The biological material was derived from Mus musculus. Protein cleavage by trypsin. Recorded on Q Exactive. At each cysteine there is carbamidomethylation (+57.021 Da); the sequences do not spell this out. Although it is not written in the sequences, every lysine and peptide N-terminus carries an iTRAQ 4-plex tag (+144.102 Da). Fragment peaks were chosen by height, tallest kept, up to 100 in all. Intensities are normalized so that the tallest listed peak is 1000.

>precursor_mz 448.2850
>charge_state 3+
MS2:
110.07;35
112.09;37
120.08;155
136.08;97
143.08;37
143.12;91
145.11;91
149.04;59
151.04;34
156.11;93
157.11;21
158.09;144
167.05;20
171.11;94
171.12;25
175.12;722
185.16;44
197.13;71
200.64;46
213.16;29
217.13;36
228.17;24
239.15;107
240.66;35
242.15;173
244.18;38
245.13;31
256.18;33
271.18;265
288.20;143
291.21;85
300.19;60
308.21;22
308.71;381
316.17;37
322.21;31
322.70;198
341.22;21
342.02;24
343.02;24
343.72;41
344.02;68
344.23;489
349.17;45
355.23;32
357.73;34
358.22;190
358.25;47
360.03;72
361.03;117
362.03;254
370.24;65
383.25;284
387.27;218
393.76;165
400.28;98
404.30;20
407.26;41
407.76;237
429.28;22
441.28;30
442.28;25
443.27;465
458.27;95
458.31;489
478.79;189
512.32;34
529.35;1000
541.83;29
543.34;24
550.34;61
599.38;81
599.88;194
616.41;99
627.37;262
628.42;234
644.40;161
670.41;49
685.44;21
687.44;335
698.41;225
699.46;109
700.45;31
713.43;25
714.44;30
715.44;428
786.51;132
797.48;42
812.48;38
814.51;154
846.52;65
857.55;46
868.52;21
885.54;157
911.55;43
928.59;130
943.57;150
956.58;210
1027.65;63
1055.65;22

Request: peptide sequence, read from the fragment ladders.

The precursor at m/z 448.2850 with charge 3+ has a neutral mass of 1341.833 Da.

Beginning at water plus a proton (19.018), read the y ions from the C-terminus:
y1 175.12: +156.10 = R
y2 288.20: +113.08 = L/I
y3 387.27: +99.07 = V
y4 458.31: +71.04 = A
y5 529.35: +71.04 = A
y6 628.42: +99.07 = V
y8 846.52: +218.10 = possibly A + F
y9 943.57: +97.05 = P
MH+ exceeds the last y ion by 399.27, corresponding to possibly R + V, after taking off the terminal +144.10

The b ladder begins at 1.007 (a proton) and is read from the N-terminus:
b1 244.18: +243.17 = V with the terminal +144.10
b2 400.28: +156.10 = R
b4 644.40: +244.12 = possibly F + P, or L/I + M
b5 715.44: +71.04 = A
b6 814.51: +99.07 = V
b7 885.54: +71.03 = A
b8 956.58: +71.04 = A
b9 1055.65: +99.07 = V
Remaining mass between the last b ion and MH+ - H2O: 269.18 = possibly L/I + R

Across the two ladders, b 644.40 to the complement of y 846.52: 147.07 = F

With a calculated mass of 1341.837 Da, VRPFAVAAVLR is the matched peptide. Caveat: nothing in these steps tells L from I.

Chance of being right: 99%
Assignments:
175.12 → y1
288.20 → y2
387.27 → y3
458.31 → y4
529.35 → y5
628.42 → y6
846.52 → y8
943.57 → y9
550.34 → y10(2+)
244.18 → b1
400.28 → b2
200.64 → b2(2+)
644.40 → b4
322.70 → b4(2+)
715.44 → b5
358.22 → b5(2+)
814.51 → b6
407.76 → b6(2+)
885.54 → b7
443.27 → b7(2+)
956.58 → b8
478.79 → b8(2+)
1055.65 → b9
157.11 → y1-18
158.09 → y1-17
271.18 → y2-17
370.24 → y3-17
441.28 → y4-17
512.32 → y5-17
541.83 → y10-17(2+)
383.25 → b2-17
240.66 → b3-17(2+)
627.37 → b4-17
698.41 → b5-17
797.48 → b6-17
868.52 → b7-17
616.41 → a4
687.44 → a5
786.51 → a6
857.55 → a7
928.59 → a8
1027.65 → a9
143.08 → int. AA
143.12 → int. AV-28
171.11 → int. AV
185.16 → int. VL-28
213.16 → int. VL
217.13 → int. PF-28
242.15 → int. AVA
245.13 → int. PF
316.17 → int. PFA
341.22 → int. VAAV
355.23 → int. AAVL
112.09 → R-17 immonium
120.08 → F immonium
145.11 → intact tag